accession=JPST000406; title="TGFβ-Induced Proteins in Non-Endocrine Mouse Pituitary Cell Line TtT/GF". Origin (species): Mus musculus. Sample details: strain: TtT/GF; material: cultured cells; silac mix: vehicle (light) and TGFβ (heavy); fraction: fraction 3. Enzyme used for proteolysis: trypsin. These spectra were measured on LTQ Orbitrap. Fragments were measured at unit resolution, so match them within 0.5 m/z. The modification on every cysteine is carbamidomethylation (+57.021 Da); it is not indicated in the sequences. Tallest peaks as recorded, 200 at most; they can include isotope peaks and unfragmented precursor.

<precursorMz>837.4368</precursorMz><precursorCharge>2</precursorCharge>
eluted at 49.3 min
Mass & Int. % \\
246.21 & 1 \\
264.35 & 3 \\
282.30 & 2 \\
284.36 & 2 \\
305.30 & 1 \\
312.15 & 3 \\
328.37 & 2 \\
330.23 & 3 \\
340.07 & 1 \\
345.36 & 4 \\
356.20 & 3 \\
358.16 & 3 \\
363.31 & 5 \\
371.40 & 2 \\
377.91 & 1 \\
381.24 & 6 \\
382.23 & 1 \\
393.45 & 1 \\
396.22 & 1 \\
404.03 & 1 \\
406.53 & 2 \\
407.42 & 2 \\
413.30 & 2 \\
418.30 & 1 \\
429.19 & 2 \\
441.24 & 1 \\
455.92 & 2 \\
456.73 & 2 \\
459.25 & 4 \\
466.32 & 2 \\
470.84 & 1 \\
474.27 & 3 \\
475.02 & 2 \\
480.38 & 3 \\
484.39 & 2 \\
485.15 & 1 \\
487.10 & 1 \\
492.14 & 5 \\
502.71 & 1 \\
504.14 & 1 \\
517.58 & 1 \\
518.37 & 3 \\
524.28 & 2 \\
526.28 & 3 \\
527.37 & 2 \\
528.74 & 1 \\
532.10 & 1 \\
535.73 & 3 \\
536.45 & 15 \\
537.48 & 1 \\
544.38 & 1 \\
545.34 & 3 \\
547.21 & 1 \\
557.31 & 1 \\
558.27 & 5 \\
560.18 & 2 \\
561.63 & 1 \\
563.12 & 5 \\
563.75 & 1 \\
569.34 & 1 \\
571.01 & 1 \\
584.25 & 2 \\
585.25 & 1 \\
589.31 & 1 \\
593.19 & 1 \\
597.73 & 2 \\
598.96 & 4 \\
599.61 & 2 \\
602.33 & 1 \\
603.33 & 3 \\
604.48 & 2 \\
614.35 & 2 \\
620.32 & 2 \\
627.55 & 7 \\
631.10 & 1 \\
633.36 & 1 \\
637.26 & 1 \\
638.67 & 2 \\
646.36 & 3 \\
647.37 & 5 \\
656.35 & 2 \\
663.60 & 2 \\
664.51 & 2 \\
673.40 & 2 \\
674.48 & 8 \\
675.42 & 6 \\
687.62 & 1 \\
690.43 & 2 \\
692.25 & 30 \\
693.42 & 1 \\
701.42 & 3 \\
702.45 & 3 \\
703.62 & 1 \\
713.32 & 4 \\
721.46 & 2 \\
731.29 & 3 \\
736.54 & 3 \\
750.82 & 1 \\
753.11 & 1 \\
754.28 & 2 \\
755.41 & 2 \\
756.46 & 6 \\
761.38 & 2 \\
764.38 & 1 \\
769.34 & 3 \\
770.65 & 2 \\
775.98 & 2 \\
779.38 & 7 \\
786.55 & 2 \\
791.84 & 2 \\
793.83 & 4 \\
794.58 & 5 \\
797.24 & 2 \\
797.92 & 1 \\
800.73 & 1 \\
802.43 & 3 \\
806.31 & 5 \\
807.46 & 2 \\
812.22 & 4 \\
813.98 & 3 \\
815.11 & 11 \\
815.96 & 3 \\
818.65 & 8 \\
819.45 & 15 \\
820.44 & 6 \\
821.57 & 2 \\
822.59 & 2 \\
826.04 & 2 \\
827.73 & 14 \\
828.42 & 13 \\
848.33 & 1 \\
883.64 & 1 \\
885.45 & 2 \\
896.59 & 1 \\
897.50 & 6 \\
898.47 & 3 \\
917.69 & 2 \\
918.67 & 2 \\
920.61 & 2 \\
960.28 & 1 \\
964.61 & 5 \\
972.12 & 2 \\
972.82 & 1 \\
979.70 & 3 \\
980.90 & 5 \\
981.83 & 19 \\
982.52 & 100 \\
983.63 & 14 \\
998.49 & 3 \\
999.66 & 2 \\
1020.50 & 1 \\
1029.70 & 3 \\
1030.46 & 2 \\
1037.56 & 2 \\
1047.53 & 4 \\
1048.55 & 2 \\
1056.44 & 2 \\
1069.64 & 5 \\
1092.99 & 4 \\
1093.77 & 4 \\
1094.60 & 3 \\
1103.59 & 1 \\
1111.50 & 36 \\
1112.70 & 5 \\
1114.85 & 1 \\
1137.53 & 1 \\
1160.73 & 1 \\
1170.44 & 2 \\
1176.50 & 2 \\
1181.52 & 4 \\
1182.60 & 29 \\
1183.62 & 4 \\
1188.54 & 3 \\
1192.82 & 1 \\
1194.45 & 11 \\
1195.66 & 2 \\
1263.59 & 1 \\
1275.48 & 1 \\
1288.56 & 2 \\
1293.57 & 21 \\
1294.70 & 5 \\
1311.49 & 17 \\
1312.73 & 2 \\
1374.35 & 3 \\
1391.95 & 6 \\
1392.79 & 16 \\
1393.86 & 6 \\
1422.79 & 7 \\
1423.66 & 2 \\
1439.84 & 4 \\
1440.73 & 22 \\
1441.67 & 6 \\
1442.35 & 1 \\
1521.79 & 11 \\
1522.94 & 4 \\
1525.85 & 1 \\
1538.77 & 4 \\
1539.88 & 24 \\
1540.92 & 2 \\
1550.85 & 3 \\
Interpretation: K(+6)VEEAEPEEFVVEK(+6)
Confidence in the match: near certain, 99%
Precursor error: -0.5 ppm | Bond coverage: 13 of 13 | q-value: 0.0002 | Protein match: Chromobox protein homolog 3 (Cbx3, P23198) | Precursor neutral mass: 1672.859 Da
Interpreted peaks: 282.30 is y2 | 345.36 is b3-18 | 381.24 is y3 | 382.23 is y3+i | 474.27 is b4-18 | 480.38 is y4 | 545.34 is b5-18 | 627.55 is y5 | 674.48 is b6-18 | 692.25 is b6 | 693.42 is b6+i | 756.46 is y6 | 828.42 is precursor-18(2+) | 885.45 is y7 | 964.61 is y8-18 | 982.52 is y8 | 983.63 is y8+i | 1047.53 is b9 | 1048.55 is b9+i | 1111.50 is y9 | 1182.60 is y10 | 1183.62 is y10+i | 1194.45 is b10 | 1293.57 is b11 | 1311.49 is y11 | 1392.79 is b12 | 1393.86 is b12+i | 1440.73 is y12 | 1441.67 is y12+i | 1521.79 is b13 | 1522.94 is b13+i | 1539.88 is y13 | 1540.92 is y13+i